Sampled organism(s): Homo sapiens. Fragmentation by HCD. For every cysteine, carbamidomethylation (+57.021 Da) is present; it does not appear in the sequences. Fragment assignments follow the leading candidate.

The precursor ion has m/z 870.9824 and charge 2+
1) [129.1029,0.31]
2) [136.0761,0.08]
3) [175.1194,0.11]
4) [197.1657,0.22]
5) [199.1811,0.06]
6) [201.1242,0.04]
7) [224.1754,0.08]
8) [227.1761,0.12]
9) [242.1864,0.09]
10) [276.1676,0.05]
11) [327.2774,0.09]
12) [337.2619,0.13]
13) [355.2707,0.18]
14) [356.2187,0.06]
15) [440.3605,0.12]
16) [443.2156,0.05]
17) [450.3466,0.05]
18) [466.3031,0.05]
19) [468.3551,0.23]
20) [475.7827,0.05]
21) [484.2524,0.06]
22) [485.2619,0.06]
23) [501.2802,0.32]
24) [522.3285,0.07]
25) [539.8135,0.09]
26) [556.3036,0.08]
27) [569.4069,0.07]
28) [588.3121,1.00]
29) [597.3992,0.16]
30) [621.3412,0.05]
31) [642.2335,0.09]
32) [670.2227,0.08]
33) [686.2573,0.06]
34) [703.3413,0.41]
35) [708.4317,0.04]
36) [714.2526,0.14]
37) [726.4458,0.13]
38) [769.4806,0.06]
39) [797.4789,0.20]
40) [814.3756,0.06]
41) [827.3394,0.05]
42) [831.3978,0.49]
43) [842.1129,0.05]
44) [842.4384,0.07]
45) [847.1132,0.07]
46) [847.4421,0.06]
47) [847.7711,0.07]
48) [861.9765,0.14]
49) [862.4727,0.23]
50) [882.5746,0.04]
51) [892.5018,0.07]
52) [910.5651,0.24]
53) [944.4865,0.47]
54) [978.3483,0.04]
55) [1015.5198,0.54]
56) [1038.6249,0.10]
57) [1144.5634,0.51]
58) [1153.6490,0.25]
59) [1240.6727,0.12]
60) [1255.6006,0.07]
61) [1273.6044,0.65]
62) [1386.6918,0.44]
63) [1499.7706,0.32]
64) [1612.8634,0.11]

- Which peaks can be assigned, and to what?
  y1 = 175.12, int LL-CO = 199.18, b2-H2O = 224.18, int LL = 227.18, b2 = 242.19, y2 = 276.17, a3 = 327.28, b3-H2O = 337.26, b3 = 355.27, int LLE = 356.22, a4 = 440.36, int LEEA = 443.22, b4-H2O = 450.35, b4 = 468.36, y4-NH3 = 484.25, int LLEE = 485.26, y4 = 501.28, a5 = 569.41, y5 = 588.31, b5 = 597.40, y6 = 703.34, b6-H2O = 708.43, b6 = 726.45, a7 = 769.48, b7 = 797.48, y7-NH3 = 814.38, y7 = 831.40, precursor-H2O 2+ = 861.98, precursor-NH3 2+ = 862.47, a8 = 882.57, b8 = 910.57, y8 = 944.49, y9 = 1015.52, b9 = 1038.62, y10 = 1144.56, b10 = 1153.65, b11 = 1240.67, y11-H2O = 1255.60, y11 = 1273.60, y12 = 1386.69, y13 = 1499.77, y14 = 1612.86

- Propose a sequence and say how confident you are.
  KLLLEEALQDSPQTR
Estimated confidence: high, 99%
Close rivals: none close